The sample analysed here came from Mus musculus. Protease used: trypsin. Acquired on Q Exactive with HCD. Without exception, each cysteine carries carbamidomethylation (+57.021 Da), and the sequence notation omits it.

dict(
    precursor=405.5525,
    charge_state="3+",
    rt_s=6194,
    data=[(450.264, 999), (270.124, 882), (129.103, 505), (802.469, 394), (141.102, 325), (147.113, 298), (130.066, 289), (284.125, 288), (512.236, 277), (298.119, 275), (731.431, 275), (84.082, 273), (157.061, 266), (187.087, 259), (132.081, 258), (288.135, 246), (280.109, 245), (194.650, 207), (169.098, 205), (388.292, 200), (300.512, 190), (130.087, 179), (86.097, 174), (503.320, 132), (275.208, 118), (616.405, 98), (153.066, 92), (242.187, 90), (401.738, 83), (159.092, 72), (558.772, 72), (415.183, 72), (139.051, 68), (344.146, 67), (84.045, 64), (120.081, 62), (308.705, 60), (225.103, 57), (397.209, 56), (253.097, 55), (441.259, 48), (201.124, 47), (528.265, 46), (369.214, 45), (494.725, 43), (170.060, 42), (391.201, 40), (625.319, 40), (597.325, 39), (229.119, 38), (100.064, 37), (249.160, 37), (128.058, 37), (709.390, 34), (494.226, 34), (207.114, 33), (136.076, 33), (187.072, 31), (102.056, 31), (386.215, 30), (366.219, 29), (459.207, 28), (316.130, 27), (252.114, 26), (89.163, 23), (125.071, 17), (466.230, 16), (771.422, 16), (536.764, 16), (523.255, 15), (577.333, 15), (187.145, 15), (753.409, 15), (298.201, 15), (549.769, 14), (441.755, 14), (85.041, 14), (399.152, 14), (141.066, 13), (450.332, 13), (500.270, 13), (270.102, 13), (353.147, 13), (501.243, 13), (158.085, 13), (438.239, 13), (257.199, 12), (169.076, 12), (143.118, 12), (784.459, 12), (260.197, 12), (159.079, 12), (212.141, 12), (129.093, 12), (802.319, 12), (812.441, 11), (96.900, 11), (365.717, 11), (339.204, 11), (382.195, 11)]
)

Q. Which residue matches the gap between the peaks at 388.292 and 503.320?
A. For a gap of 115.028, the match is aspartate (D), with residue mass 115.027.

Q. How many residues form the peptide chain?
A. Length: 10 residues.

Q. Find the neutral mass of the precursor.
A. Result 1213.636 Da; calc: (m/z − 1.00728) × 3.

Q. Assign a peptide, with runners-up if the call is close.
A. EWPAN(deam)LDLKK, probability 0.99

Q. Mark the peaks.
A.
84.045  immonium E-H2O
84.082  immonium K-NH3
86.097  immonium L/I
102.056  a1
129.103  y1-H2O
130.087  y1-NH3
147.113  y1
159.092  immonium W
194.650  y3^2
257.199  y2-H2O
275.208  y2
284.125  internal-PAN(deam)
288.135  a2
298.119  b2-H2O
300.512  y8^3
308.705  y5^2
316.130  b2
344.146  internal-N(deam)LD
366.219  y6^2
388.292  y3
397.209  internal-PAN(deam)L
401.738  y7^2
415.183  internal-AN(deam)LD
441.259  y8-H2O^2
441.755  y8-NH3^2
450.264  y8^2
503.320  y4
512.236  internal-PAN(deam)LD
616.405  y5
625.319  internal-PAN(deam)LDL
731.431  y6
784.459  y7-H2O
802.469  y7